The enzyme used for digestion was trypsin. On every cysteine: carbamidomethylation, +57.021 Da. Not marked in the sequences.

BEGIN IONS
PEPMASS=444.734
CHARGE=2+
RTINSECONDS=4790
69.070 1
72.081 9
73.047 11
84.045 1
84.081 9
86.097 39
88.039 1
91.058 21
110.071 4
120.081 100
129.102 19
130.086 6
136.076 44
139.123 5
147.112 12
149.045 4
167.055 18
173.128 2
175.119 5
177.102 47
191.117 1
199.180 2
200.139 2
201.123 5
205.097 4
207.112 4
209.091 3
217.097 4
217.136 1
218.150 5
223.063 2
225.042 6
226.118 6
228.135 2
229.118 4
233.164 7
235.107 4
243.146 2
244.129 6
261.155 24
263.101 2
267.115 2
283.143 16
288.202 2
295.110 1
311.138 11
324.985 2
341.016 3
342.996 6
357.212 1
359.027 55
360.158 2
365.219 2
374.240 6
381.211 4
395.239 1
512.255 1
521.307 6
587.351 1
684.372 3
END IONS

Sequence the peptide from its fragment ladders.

Charge 2+ and m/z 444.734 put the neutral mass of the precursor at 887.453 Da.

y series | from C-terminus | start H2O + H+ (19.018):
y1 147.112: +128.094 = K
y2 261.155: +114.043 = N
y3 374.240: +113.085 = L/I
y4 521.307: +147.067 = F
y5 684.372: +163.065 = Y
From the last y ion to the intact peptide (MH+): 204.09 = a mass that would fit F + G

Result: <204.09>YFLNK, incomplete where a mass is shown. I and L are not distinguished.

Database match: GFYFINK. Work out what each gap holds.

204.09 Da is GF, whose residues add up to 204.090.
The peptide's calculated mass is 887.454 Da.

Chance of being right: 0.99
Peaks accounted for:
84.081: imm K-17
86.097: imm L/I
120.081: imm F
129.102: y1-18
130.086: y1-17
136.076: imm Y
147.112: y1
177.102: a2
200.139: int. IN-28
205.097: b2
228.135: int. IN
243.146: y2-18
244.129: y2-17
261.155: y2
283.143: int. FY-28
311.138: int. FY
357.212: y3-17
374.240: y3
521.307: y4
684.372: y5